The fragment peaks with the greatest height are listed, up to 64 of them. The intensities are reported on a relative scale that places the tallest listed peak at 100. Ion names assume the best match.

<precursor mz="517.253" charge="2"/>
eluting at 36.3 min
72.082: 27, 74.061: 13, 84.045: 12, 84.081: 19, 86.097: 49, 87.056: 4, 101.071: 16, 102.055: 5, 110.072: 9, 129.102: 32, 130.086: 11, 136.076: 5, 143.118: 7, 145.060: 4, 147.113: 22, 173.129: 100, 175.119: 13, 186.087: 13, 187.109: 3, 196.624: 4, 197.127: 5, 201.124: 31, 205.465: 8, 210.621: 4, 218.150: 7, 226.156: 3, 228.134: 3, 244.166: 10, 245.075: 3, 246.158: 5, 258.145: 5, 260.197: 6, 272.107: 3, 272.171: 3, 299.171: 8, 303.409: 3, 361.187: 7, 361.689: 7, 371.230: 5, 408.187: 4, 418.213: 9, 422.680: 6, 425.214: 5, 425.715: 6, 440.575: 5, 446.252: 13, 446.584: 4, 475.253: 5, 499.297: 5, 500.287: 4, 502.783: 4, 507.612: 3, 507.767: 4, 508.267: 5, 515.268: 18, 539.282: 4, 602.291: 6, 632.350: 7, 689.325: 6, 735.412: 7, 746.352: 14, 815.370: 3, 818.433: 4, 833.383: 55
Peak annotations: [(173.129, "a2"), (833.383, "y8"), (86.097, "immonium L/I"), (129.102, "y1-H2O"), (201.124, "b2"), (147.113, "y1"), (84.081, "immonium K-NH3"), (515.268, "y4"), (746.352, "y7"), (130.086, "y1-NH3"), (244.166, "y2"), (418.213, "y3"), (602.291, "y5"), (689.325, "y6"), (258.145, "int. LSG"), (145.060, "int. SG"), (408.187, "y8-H2O^2+"), (272.107, "int. PC(pam)"), (815.370, "y8-H2O"), (226.156, "y2-H2O")]
Best match: SLSGSSPC(pam)PK (confidence 0.90)
Cleavages seen: 8 of 9; Source protein: Serine/arginine repetitive matrix protein 2 (SRRM2, Q9UQ35); Protein's organism: Homo sapiens; Measured neutral mass: 1032.491 Da

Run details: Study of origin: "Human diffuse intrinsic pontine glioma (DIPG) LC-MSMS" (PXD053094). Sample organism: Homo sapiens. Sample details: material: anti-Flag immunoprecipitate from whole-cell lysate; extract: Flag affinity pull-down, SDS-PAGE gel bands. The proteins had been digested by trypsin. Mass spectrometer: Q Exactive HF. Fragmentation method: HCD.